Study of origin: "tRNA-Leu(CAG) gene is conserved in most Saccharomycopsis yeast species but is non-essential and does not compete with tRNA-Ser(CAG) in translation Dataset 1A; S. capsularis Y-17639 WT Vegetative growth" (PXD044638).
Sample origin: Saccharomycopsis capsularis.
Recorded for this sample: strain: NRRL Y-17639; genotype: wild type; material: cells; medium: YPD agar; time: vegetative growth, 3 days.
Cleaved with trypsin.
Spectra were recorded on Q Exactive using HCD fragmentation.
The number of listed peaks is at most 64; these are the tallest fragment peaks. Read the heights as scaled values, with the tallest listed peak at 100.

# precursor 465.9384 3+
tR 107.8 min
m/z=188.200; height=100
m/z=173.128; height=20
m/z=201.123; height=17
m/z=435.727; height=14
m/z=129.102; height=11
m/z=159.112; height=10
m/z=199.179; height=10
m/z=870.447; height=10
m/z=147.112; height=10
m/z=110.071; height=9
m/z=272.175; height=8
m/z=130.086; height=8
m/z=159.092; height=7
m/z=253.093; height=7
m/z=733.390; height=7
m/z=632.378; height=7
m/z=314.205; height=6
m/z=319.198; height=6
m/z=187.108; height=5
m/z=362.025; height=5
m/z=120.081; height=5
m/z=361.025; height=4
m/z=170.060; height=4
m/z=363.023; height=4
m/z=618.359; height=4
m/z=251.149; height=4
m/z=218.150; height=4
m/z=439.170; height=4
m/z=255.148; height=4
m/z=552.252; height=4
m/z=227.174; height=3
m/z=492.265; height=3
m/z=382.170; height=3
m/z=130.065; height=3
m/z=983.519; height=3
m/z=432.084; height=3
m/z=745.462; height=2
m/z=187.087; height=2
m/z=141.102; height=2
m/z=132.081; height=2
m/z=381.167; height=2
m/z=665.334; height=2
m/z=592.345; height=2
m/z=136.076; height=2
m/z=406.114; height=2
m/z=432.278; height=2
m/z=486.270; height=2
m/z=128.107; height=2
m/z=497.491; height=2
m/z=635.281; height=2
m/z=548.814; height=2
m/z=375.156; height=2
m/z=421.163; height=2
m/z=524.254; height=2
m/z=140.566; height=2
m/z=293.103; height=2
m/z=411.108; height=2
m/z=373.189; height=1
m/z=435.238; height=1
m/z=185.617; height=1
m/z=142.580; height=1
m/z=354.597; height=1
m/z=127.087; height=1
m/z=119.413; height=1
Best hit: no peptide assigned